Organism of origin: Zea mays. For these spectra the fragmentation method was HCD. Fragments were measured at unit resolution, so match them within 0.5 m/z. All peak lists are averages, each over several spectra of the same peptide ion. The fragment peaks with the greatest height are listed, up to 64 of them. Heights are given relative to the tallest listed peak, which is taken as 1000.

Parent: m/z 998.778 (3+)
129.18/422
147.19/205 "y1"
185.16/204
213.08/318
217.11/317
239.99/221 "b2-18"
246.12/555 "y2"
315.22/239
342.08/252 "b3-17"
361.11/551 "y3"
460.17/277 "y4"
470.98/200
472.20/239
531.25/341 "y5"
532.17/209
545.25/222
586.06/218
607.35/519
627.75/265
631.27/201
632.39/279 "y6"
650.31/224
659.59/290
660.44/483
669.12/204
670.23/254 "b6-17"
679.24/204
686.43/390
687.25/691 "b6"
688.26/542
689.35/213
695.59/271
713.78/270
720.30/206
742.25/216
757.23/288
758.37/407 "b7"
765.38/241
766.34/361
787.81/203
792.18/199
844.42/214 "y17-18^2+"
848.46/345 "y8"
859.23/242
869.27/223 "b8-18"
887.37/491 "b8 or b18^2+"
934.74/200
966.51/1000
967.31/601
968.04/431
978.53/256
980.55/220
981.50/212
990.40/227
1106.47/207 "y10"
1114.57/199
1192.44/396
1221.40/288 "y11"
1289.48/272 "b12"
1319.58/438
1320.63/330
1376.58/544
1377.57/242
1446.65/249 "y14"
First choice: KETQEAAEGSEETASAGPDEEDTTAVDVK [high]
PTMs: none
Molecular formula: C120H192N32O57
Calculated mass: 2993.3109 Da
Share of listed intensity explained: 31%
Cleavages seen: 13 of 28
Order not fixed by the main ion series: K1-A6, E8-E12, T13-S15, A16-P18, D22-T23